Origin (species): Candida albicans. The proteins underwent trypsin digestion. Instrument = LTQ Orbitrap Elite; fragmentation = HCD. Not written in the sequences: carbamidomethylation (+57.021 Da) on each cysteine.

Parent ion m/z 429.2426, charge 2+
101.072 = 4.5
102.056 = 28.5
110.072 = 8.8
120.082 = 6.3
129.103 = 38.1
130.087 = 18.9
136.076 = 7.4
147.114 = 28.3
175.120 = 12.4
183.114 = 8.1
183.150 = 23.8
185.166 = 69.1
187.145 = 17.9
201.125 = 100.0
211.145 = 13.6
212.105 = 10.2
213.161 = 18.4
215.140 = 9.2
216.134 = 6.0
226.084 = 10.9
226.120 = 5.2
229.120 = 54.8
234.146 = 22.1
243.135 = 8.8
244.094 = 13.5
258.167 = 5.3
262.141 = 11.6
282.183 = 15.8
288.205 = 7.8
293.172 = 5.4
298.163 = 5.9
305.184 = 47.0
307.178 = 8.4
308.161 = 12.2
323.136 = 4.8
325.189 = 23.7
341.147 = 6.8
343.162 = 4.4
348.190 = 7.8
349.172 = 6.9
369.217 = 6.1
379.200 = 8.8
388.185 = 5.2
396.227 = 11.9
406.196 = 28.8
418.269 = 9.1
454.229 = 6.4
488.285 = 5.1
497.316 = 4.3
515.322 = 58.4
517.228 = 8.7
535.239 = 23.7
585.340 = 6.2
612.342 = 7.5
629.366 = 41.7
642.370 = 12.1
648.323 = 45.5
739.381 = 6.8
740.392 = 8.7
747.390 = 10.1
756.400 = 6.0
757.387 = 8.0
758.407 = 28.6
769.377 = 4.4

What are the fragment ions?
102.056 imm(E), 129.103 y1-H2O, 130.087 y1-NH3, 147.114 y1, 183.150 internal PI-CO, 201.125 a2, 211.145 internal PI, 212.105 internal NP, 216.134 y2-H2O, 226.084 internal EN-H2O, 229.120 b2, 234.146 y2, 244.094 internal EN, 258.167 y5(2+), 282.183 internal PIA, 305.184 y3, 323.136 internal ENP-H2O, 325.189 internal NPI, 341.147 internal ENP, 343.162 b3, 369.217 internal PIAS, 396.227 internal NPIA, 418.269 y4, 454.229 internal ENPI, 497.316 y5-H2O, 515.322 y5, 612.342 y6-NH3, 629.366 y6, 740.392 y7-H2O, 758.407 y7

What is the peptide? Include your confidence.
1. VENPIASK 99%

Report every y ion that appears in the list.
y1, y2, y3, y4, y5, y6 and y7.